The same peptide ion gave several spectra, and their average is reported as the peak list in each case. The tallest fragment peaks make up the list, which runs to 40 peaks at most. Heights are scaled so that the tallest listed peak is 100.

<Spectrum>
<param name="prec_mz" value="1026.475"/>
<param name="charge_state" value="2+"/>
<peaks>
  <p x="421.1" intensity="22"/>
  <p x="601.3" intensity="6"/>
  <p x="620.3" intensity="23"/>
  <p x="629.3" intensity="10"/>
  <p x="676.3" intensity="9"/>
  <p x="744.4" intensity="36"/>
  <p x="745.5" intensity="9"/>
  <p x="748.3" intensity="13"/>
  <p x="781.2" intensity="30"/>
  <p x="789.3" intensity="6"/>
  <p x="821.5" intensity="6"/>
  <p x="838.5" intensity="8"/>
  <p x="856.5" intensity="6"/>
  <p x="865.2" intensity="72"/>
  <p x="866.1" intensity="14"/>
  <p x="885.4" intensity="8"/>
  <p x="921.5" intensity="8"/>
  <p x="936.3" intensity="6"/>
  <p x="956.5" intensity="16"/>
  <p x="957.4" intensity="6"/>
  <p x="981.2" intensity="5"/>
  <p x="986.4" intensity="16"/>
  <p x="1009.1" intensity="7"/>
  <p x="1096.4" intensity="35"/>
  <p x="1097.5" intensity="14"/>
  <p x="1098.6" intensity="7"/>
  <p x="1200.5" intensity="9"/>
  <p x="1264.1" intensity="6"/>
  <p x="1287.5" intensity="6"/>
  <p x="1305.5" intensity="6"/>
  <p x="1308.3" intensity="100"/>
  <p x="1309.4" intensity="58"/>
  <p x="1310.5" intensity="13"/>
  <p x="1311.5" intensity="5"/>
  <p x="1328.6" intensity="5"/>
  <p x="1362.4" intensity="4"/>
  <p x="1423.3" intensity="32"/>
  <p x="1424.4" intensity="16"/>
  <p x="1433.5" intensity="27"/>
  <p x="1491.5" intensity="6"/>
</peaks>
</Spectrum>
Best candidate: Q(-17.03)VLPAHDPDC(+57.02)FLC(+57.02)AGNVR
How sure: 0.99
Lower-ranked matches: nothing close
PTMs: cyclisation to pyroglutamate on Q1, carbamidomethylation on C10 and carbamidomethylation on C13
Chemical formula: C88H134N26O27S2
Calculated monoisotopic mass: 2050.9353 Da
Matched intensity: 71%
Bonds covered: 10 of 17
Protein match: Galactose-1-phosphate uridylyltransferase (galT, P09148)
Residues: 43-60
Protein's organism: Escherichia coli
Stretches of unproven order: Q1-V2, P8-D9, C13-R18
Peak labels:
| m/z | ion |
|---|---|
| 421.1 | b4 |
| 601.3 | a6 |
| 629.3 | b6 |
| 676.3 | y6 |
| 744.4 | b7 |
| 745.5 | b7+i |
| 781.2 | y13(2+) |
| 789.3 | y7 |
| 865.2 | y15(2+) |
| 921.5 | y16(2+) |
| 936.3 | y8 |
| 956.5 | b9 |
| 957.4 | b9+i |
| 1096.4 | y9 |
| 1097.5 | y9+i |
| 1308.3 | y11 |
| 1309.4 | y11+i |
| 1423.3 | y12 |
| 1424.4 | y12+i |

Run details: organism=Escherichia coli. The technique used to fragment the peptides was CID. The fragment scans are low resolution (about ±0.5 m/z).